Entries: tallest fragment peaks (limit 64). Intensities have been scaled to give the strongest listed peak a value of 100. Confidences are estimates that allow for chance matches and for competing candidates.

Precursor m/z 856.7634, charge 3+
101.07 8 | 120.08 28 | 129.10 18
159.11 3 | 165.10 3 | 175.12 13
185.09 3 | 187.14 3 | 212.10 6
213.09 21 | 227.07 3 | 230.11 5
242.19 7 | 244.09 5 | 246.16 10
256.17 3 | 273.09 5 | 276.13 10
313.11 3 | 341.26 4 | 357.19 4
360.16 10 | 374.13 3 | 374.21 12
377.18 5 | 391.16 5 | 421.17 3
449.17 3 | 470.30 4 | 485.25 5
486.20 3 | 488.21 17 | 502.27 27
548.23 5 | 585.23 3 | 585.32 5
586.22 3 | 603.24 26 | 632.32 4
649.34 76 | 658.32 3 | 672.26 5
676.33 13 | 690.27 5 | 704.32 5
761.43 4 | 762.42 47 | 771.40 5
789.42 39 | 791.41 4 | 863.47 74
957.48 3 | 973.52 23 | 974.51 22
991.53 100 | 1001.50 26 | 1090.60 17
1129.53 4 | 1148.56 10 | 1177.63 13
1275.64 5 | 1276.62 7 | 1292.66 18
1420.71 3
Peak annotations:
101.07 Q immonium
120.08 F immonium
175.12 y1
185.09 int PD-CO
212.10 int QT-H2O
213.09 int PD
230.11 int QT
242.19 b2
244.09 int QD
246.16 y2
276.13 int FQ
341.26 b3
357.19 y3-NH3
360.16 int FPD
374.21 y3
391.16 int DFQ
449.17 int EDGF
470.30 b4
485.25 y4-NH3
488.21 int PDFQ
502.27 y4
585.32 b5
603.24 int PDFQD
632.32 y5-NH3
649.34 y5
690.27 int PDFQDS
762.42 y6
771.40 b7-H2O
789.42 b7
863.47 y7
973.52 y8-H2O
974.51 y8-NH3
991.53 y8
1001.50 b9
1090.60 y9
1148.56 b10
1177.63 y10
1275.64 y11-NH3
1276.62 b11
1292.66 y11
1420.71 y12
Candidate sequences:
* IKVEDGFPDFQDSVQTLFQQAR | 0.99
Modifications: none
Elemental formula: C115H174N30O37
Calculated monoisotopic mass: 2567.2656 Da
Error: +1.1 ppm
Matched intensity: 87%

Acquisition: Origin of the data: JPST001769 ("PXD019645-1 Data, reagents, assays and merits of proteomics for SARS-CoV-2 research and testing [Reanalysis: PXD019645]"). The peptides result from digestion with trypsin. The spectra were recorded on Orbitrap Fusion Lumos.